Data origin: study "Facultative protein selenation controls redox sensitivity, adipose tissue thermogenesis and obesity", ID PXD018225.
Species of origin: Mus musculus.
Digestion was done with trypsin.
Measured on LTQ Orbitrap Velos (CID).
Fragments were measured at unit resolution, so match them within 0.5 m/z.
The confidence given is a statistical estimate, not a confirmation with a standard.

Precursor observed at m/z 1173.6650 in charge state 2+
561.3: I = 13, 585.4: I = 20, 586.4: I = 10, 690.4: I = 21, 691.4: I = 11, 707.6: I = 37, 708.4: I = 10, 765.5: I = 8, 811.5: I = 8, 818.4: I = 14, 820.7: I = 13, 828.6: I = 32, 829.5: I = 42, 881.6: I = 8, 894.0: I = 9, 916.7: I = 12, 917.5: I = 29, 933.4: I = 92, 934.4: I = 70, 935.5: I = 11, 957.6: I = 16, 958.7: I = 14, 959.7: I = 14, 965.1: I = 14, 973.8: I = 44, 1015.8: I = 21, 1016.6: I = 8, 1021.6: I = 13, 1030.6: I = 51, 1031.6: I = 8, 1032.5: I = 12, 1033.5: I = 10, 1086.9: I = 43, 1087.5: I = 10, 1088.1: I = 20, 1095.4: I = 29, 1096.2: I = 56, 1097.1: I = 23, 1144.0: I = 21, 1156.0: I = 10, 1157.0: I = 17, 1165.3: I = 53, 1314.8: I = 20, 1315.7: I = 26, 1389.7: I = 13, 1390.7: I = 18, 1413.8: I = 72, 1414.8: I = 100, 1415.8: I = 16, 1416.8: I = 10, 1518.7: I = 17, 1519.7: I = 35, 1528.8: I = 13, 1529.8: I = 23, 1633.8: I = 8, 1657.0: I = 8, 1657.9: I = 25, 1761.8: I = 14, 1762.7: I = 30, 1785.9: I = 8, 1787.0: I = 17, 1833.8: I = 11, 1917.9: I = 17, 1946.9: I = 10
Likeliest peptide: (+229.16)-SLMEQDVK(+229.16)ENEALLLR (prob. 0.99)
Elemental formula: C96[13C]8H178N24[15N]2O32S | Monoisotopic mass: 2345.3030 Da | Mass error: +5.3 ppm | Matched intensity: 46% | Cleavages seen: 11 of 15 | Protein: Fermitin family homolog 2 (Fermt2, Q8CIB5) | Location: 258-273 | Taxon: Mus musculus | Precursor neutral mass: 2345.315 Da
Fragment assignments:
561.3 b3
585.4 y5
586.4 y5+i
690.4 b4
691.4 b4+i
707.6 y10^2
811.5 y7-NH3
818.4 b5
828.6 y7
829.5 y12^2
881.6 b11^2
933.4 b6
934.4 b6+i
957.6 y8
973.8 b13^2
1015.8 y15^2
1032.5 b7
1086.9 b15^2
1314.8 y9
1389.7 b8
1413.8 y10
1518.7 b9
1528.8 y11
1657.0 y12
1761.8 b11
1785.9 y13